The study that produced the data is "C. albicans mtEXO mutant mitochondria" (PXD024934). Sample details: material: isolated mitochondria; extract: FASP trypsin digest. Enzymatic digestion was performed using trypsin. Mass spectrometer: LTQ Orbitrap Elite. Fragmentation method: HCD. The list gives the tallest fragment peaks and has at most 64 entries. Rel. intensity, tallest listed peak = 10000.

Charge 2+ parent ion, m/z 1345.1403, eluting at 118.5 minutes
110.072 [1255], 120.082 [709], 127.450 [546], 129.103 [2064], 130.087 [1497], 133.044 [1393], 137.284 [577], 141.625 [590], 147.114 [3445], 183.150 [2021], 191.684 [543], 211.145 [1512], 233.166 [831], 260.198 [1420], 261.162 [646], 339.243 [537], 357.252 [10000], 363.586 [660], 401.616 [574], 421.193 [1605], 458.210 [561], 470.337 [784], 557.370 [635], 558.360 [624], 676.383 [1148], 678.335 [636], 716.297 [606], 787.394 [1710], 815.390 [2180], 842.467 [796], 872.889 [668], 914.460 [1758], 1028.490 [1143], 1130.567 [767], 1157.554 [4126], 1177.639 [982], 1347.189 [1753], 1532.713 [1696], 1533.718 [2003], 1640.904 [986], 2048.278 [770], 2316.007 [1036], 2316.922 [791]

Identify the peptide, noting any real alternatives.
LFC[Carbamidomethyl]ISGHVNEPC[Carbamidomethyl]TVEEEMSIPLK 0.99

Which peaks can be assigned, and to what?
357.25: y3; 1157.55: b10; 147.11: y1; 815.39: b7; 129.10: y1-H2O; 183.15: int IP-CO; 914.46: b8; 787.39: a7; 421.19: b3; 211.15: int IP; 130.09: y1-NH3; 260.20: y2; 133.04: immonium C(cam); 110.07: immonium H; 2316.01: b20-NH3; 233.17: a2; 470.34: y4; 120.08: immonium F; 261.16: b2; 678.34: b6; 557.37: y5; 716.30: int PC[Carbamidomethyl]TVEE; 458.21: int PC[Carbamidomethyl]TV; 339.24: y3-H2O

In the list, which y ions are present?
y1, y2, y3, y4 and y5.

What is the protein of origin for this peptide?
NADH dehydrogenase [ubiquinone] flavoprotein 1, mitochondrial (NDH51, Q59TD5), residues 277 to 299.